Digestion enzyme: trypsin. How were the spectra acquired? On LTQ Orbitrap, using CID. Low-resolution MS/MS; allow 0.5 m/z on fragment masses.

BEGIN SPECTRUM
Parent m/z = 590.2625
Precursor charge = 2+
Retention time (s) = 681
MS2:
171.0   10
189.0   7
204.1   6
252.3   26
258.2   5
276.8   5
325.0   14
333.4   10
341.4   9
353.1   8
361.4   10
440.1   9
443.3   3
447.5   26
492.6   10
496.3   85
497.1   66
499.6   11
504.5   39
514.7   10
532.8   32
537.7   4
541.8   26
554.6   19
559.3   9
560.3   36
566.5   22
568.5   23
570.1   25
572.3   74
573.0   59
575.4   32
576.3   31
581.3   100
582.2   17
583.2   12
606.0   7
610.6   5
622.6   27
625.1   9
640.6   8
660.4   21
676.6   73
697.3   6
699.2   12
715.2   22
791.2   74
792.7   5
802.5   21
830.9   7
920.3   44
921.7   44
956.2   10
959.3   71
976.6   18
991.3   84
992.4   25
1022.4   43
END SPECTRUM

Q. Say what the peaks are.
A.
y2 204.1
y3 333.4
y4 447.5
y5 575.4
y6 676.6
y7 791.2
y8 920.3
y9 991.3
y9++ 496.3
b2 189.0
b5 504.5
b9 976.6
b2-H2O 171.0
a4 361.4
precursor-H2O++ 581.3
y9 isotope 992.4

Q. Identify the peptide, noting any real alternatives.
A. STAEDTQNEGK
Certainty: high, 99%

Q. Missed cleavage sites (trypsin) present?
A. None present.

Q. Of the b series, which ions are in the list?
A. b2, b5 and b9.

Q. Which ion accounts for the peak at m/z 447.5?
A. m/z 447.5 = y4; the last 4 residues (NEGK), charge 1+.